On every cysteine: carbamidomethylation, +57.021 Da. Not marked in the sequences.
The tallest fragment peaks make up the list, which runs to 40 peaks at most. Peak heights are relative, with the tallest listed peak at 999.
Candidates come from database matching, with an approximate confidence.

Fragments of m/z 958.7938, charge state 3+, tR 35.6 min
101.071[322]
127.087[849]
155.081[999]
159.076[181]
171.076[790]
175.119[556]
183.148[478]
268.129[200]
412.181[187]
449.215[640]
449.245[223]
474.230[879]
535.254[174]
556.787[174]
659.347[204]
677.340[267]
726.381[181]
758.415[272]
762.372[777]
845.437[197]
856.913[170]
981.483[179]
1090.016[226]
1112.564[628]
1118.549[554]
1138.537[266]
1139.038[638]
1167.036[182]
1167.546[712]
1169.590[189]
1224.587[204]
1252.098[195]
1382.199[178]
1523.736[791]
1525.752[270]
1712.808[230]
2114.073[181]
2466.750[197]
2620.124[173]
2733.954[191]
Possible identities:
  GEQGPP[+15.9949]GPP[+15.9949]GFQGLP[+15.9949]GPSGPAGEVGKP[+15.9949]GER [0.35]
Fragment annotation: {"101.071": "imm(Q)", "159.076": "a2", "175.119": "y1", "268.129": "int GPP[+15.9949]", "412.181": "int EQGP", "474.230": "y4", "535.254": "int PP[+15.9949]GPP[+15.9949]G", "556.787": "y11^2", "659.347": "y6", "677.340": "y14^2", "758.415": "y7", "762.372": "y16^2", "1112.564": "y11", "1118.549": "y23^2", "1138.537": "y24-NH3^2", "1139.038": "y24-NH3^2 isotope", "1169.590": "y12", "1252.098": "y26^2", "1523.736": "y16"}

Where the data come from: Sample source (organism): Homo sapiens. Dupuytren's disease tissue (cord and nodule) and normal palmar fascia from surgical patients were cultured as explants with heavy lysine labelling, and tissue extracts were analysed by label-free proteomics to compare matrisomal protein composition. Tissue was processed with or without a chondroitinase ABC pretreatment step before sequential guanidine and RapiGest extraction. Sample details: material: normal palmar fascia explant tissue; clinical group: normal (carpal tunnel surgery control). Digestion enzyme: trypsin. Spectra were acquired on Q Exactive.